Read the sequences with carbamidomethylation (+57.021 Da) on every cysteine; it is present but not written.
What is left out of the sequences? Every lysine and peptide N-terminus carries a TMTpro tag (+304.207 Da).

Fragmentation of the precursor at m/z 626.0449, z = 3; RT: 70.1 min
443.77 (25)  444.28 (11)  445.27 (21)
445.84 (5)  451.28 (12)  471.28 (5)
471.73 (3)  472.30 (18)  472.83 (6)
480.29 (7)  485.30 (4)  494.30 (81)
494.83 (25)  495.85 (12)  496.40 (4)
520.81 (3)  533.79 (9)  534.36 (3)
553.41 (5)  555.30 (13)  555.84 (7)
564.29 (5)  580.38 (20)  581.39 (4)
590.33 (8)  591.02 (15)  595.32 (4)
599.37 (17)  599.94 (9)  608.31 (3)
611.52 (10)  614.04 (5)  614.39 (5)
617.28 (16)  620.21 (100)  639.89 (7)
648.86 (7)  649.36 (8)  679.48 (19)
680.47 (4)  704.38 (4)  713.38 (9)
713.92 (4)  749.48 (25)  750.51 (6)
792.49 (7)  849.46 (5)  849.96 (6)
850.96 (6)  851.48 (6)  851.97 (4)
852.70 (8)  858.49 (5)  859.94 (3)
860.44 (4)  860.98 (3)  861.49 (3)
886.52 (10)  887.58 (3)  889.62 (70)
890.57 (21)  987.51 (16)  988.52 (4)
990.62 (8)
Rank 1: TFPVHTPIVEK
ID confidence: 99%
Chemical formula: C76[13C]14H144N16[15N]4O22
Mass error: +0.7 ppm
Matched intensity: 66%
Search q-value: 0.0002
Source protein: Large ribosomal subunit protein bL19 (rplS, A0A291QGZ9)
Residues: 73-83
Protein's organism: Streptomyces formicae
Neutral mass: 1875.113 Da
Order not shown by the fragments: T1-F2
Fragment ions: 443.77 [b5++], 445.27 [y5++], 451.28 [y1], 494.30 [b6++], 533.79 [b7-H2O++], 553.41 [b2], 580.38 [y2], 581.39 [y2 iso1], 590.33 [b8-H2O++], 599.37 [b8++], 614.04 [y8++], 620.21 [parent-H2O+++], 648.86 [b9++], 679.48 [y3], 680.47 [y3 iso1], 713.38 [b10++], 749.48 [b4], 750.51 [b4 iso1], 792.49 [y4], 886.52 [b5], 887.58 [b5 iso1], 889.62 [y5], 890.57 [y5 iso1], 987.51 [b6], 988.52 [b6 iso1], 990.62 [y6]

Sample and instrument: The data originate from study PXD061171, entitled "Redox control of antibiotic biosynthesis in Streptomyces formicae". The sample derives from Streptomyces formicae. Conditions of this sample: material: whole-cell biomass; medium: SFM agar; time: 5 days growth. Proteins were digested with trypsin. How were the spectra acquired? On Orbitrap Eclipse, using CID. Fragment tolerance: 0.5 m/z.